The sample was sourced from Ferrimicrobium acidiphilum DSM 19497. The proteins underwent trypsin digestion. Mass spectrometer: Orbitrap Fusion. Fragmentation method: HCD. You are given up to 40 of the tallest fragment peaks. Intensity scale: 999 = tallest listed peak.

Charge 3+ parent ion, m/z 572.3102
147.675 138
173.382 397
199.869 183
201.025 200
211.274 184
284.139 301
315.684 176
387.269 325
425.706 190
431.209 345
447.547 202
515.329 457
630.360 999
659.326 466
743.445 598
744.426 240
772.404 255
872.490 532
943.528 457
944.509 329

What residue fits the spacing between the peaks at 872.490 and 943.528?
The spacing comes out at 71.038. That corresponds to alanine (A), residue mass 71.037.

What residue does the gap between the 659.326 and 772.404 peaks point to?
The spacing of 113.078 matches leucine or isoleucine (L/I), whose residue mass is 113.084.

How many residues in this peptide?
Number of residues: 14.

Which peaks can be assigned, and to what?
y(3) +IVR at 387.269; y(4) +Q at 515.329; y(5) +D at 630.360; y(5)^2+ at 315.684; y(6) +I at 743.445; y(7) +E at 872.490; y(8) +A at 943.528; b(5) at 659.326; b(6) +L at 772.404; int PW at 284.139; int PWF at 431.209

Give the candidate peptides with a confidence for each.
IDPWFLAEIDQIVR 99%

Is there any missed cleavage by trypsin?
None present.

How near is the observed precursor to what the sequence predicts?
The mass error is -0.1 ppm, as the calculated m/z is 572.3103.